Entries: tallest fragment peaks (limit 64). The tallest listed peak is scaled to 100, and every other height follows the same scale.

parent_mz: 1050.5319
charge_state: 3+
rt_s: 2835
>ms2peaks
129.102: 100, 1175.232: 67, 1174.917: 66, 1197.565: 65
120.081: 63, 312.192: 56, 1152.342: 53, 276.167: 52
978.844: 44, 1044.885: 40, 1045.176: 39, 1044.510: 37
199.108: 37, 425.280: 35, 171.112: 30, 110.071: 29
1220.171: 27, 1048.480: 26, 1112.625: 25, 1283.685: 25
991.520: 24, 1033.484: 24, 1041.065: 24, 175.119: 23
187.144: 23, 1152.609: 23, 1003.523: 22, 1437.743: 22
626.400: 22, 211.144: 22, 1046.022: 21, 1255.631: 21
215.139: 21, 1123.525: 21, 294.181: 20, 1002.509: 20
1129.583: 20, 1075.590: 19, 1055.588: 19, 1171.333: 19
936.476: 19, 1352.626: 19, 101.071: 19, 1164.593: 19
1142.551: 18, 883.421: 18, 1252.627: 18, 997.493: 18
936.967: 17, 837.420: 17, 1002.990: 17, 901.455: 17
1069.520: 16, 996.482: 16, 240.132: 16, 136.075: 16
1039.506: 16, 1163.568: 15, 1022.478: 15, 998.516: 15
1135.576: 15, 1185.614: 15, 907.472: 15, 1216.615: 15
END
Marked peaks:
175.119,y1
276.167,y2
1112.625,y10
1283.685,y12
1041.065,y19^2+
883.421,b17^2+
1044.510,p-18^3+
101.071,imm(Q)
120.081,imm(F)
Possible sequences:
1) SN[Ammonia-loss]GGGSLEEVRLMTGFFTGNGPVVQIKDTR: 0.20
2) SNGGGSLEEVRLMTGFFTGN[Ammonia-loss]GPVVQIKDTR: 0.10
3) anything else: 0.70
The doubt is over which residue is modified.
Precursor neutral mass: 3148.574 Da

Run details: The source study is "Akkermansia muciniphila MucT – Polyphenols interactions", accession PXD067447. Sample: Akkermansia muciniphila ATCC BAA-835. The sample: strain: MucT (ATCC BAA-835); material: cells; medium: basal medium; treatment: vehicle control; time: 21 h. The enzyme used for digestion was trypsin. The instrument in this experiment was Orbitrap Exploris 480; ions were fragmented by HCD.